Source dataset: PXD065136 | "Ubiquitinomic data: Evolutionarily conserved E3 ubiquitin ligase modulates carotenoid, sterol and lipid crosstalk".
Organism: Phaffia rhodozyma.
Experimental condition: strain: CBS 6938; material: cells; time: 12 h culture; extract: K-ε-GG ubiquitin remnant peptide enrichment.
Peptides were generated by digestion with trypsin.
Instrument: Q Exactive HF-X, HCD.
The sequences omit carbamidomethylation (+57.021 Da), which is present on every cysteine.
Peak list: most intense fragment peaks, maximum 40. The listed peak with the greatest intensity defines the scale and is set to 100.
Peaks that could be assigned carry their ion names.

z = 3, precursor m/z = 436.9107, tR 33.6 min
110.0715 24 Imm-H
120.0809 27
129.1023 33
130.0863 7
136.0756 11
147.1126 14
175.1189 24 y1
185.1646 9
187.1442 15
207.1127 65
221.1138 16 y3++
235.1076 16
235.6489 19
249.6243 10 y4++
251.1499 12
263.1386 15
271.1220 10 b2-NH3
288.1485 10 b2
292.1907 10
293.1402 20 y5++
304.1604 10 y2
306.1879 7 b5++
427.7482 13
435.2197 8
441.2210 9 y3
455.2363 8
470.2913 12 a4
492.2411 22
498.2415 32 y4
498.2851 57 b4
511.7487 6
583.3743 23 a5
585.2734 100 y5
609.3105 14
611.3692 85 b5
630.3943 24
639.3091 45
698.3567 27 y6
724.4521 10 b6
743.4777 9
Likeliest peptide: MRPILLSGHER
Posterior probability: 99%
Molecular formula: C56H97N19O15S | Intensity explained: 55% | Backbone bonds with an ion: 8 of 10 | Source protein: Eukaryotic translation initiation factor 3 subunit I (TIF34, A0A0F7SN73) | Position in protein: 1-11 | Organism: Phaffia rhodozyma | Observed mass: 1307.710 Da